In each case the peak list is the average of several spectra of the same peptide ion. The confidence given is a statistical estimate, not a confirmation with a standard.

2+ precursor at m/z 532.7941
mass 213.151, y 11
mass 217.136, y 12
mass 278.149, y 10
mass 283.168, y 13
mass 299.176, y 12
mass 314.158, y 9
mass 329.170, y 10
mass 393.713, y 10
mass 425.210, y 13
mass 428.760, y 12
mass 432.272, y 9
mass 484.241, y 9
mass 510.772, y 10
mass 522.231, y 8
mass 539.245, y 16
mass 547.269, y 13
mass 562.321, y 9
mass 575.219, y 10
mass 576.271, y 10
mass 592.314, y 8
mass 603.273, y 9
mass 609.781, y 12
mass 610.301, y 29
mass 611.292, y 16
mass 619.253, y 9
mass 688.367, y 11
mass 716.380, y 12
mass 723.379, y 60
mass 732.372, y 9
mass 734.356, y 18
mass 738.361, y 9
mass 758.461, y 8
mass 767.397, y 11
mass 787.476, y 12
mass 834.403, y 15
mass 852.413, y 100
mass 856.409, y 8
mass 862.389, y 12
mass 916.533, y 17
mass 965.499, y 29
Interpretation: VLELANFMK
Match confidence: 0.99
Could also be: nothing close
Molecular formula: C49H81N11O13S; Residues the ladder does not order: M8-K9
Fragment ions: {"213.151": "b2", "278.149": "y2", "425.210": "y3", "522.231": "y4-NH3", "539.245": "y4", "610.301": "y5", "723.379": "y6", "834.403": "y7-H2O", "852.413": "y7", "965.499": "y8"}

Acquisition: The biological material was derived from Zea mays. For these spectra the fragmentation method was CID.